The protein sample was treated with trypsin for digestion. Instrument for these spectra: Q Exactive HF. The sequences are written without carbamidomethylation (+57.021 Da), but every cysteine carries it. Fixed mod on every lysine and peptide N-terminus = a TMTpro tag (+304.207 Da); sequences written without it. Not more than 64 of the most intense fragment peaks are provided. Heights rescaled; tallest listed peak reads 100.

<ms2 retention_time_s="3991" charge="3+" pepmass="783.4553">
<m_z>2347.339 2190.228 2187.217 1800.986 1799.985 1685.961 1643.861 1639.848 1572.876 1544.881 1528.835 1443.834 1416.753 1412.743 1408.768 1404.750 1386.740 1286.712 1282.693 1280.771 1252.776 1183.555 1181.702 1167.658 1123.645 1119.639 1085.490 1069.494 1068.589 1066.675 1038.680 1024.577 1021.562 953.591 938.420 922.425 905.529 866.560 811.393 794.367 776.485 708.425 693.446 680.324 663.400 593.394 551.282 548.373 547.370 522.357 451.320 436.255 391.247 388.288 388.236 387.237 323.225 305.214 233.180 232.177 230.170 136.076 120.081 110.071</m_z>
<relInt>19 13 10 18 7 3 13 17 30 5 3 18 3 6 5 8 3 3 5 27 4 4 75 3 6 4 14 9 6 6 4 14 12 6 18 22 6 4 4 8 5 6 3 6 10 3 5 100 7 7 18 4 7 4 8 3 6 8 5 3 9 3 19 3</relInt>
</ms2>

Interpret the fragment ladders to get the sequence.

The 3+ precursor ion, m/z 783.4553, has neutral mass 2347.344 Da.

Starting from water plus a proton (19.018), the y series reads from the C-terminus:
y1 451.320: +432.302 = K(+304.21)
y2 548.373: +97.053 = P
y3 663.400: +115.027 = D
y4 776.485: +113.085 = L/I
y5 905.529: +129.044 = E
y6 1068.589: +163.060 = Y
y7 1167.658: +99.069 = V
y8 1282.693: +115.035 = D
Spacing between the final y ion and MH+: 1065.66 = a gap of unknown composition

b-ion series, N-terminus onward, starting at 1.007 (a proton):
b2 866.560: +865.553 = a gap, perhaps E + K(+304.21), after taking off the terminal +304.21
b3 953.591: +87.031 = S
b4 1066.675: +113.084 = L/I
b5 1181.702: +115.027 = D
b6 1280.771: +99.069 = V
b7 1443.834: +163.063 = Y
b8 1572.876: +129.042 = E
b9 1685.961: +113.085 = L/I
b10 1800.986: +115.025 = D
Last b -> MH+ - H2O (whole peptide): 529.35 = a gap, perhaps K(+304.21) + P

The steps fix [865.553]SLDVYELDPK, where a mass stands for residues that they leave open. L is written for L/I.

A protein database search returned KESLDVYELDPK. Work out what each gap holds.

(tmtpro)-K(tmtpro)E accounts for the 865.553 gap (calc. 865.552).
Its calculated mass is 2347.346 Da, and the precursor gives 2347.344.

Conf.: 0.99
Fragment annotation: Imm-Y = 136.076, whole tag = 305.214, y1 = 451.320, y2 = 548.373, y3 = 663.400, y4 = 776.485, b2 = 866.560, y5 = 905.529, b3 = 953.591, a4 = 1038.680, b4 = 1066.675, y6 = 1068.589, y7 = 1167.658, b5 = 1181.702, a6 = 1252.776, b6 = 1280.771, y8 = 1282.693, b7 = 1443.834, a8 = 1544.881, b8 = 1572.876, b9 = 1685.961, b10 = 1800.986